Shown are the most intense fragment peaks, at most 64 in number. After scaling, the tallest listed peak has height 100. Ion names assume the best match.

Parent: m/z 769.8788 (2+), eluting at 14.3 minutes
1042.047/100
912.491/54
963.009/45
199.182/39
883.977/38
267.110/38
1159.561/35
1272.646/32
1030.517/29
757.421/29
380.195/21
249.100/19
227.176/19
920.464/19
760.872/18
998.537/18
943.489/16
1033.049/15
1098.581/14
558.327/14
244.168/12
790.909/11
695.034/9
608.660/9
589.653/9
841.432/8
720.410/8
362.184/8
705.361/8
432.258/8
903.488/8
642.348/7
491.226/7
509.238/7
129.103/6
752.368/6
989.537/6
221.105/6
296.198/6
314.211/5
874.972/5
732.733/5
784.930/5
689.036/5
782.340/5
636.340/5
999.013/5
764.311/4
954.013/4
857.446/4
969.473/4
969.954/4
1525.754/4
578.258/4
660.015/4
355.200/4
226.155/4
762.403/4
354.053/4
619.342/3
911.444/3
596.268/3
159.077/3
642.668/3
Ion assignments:
432.258 y4+
757.421 y7+
943.489 y9+
1030.517 y10+
1159.561 y11+
1272.646 y12+
705.361 y13++
267.110 b2+
380.195 b3+
509.238 b4+
596.268 b5+
782.340 b7+
249.100 b2-H2O+
362.184 b3-H2O+
491.226 b4-H2O+
578.258 b5-H2O+
760.872 parent-H2O++
Candidates:
1) EHLESGEPVEGTVR, 99%
Modified residues: none | Backbone bonds with an ion: 7 of 13 | From protein: 4-hydroxy-3-methylbut-2-enyl diphosphate reductase (ispH, A0A1M6HHQ0) | Neutral mass: 1537.743 Da | Termini: one end was not made by the enzyme | Residues the ladder does not order: G6-E7, P8-E10, G11-R14

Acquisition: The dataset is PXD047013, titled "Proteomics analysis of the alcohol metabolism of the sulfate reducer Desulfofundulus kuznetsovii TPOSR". The sample was prepared from Desulfofundulus sp. TPOSR. Experimental condition: strain: TPOSR (DSM 110707); genome: GCF_011393055.1; material: cells; treatment: lactate (20 mM) as electron donor; time: mid-exponential phase. Proteolytic enzyme: trypsin. Acquisition details: instrument Orbitrap Exploris 480, fragmentation HCD.